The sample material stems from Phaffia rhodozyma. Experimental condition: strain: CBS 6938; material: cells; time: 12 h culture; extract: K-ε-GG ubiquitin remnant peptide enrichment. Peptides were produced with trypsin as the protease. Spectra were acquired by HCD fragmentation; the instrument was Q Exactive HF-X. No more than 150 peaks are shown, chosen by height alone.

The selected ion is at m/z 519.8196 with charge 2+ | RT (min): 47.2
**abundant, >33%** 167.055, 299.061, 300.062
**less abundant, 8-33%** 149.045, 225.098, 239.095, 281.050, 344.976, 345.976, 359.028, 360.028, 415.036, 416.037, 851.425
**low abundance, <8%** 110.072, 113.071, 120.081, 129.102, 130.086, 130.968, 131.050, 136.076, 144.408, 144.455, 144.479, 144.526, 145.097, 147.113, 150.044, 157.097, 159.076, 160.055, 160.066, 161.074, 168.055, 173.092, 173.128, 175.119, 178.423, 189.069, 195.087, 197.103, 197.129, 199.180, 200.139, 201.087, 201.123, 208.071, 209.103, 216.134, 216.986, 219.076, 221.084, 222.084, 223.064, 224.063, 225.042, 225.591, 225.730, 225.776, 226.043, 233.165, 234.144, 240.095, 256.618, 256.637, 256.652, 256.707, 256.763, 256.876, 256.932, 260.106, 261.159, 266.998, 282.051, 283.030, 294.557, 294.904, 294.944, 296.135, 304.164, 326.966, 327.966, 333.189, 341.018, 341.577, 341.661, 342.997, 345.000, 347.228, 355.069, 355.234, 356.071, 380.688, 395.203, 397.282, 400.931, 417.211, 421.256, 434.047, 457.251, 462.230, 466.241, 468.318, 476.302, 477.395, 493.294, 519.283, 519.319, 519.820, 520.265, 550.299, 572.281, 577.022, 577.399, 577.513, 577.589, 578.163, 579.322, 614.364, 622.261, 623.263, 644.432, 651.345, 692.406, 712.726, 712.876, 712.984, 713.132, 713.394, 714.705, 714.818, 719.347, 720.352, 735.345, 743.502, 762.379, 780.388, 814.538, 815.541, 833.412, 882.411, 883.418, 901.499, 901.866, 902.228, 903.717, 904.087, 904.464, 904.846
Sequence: SHAVALLLSK (confidence 90%)
Modified residues: none
Molecular formula: C47H83N13O13
Theoretical neutral mass: 1037.6233 Da
Precursor mass error: +1.3 ppm
Bonds covered: 9 of 9
From protein: Trehalose-6-phosphate synthase component TPS1 and related subunits (A0A0F7SYJ8)
Location: 962-971
Protein's organism: Phaffia rhodozyma
Observed mass: 1037.625 Da
Peak assignments: 110.072 = Imm-H, 129.102 = y1-H2O, 130.086 = y1-NH3, 147.113 = y1, 197.103 = a2, 216.134 = y2-H2O, 225.098 = b2, 234.144 = y2, 296.135 = b3, 347.228 = y3, 395.203 = b4, 466.241 = b5, 476.302 = y9++, 519.820 = prec++, 579.322 = b6, 644.432 = y6, 692.406 = b7, 743.502 = y7, 814.538 = y8, 815.541 = y8 13C
Likely also present: GMAETEFVR/2 at m/z 520.25, with 175.119 = y1, 189.069 = b2, 260.106 = b3, 421.256 = y3, 550.299 = y4, 651.345 = y5, 780.388 = y6, 851.425 = y7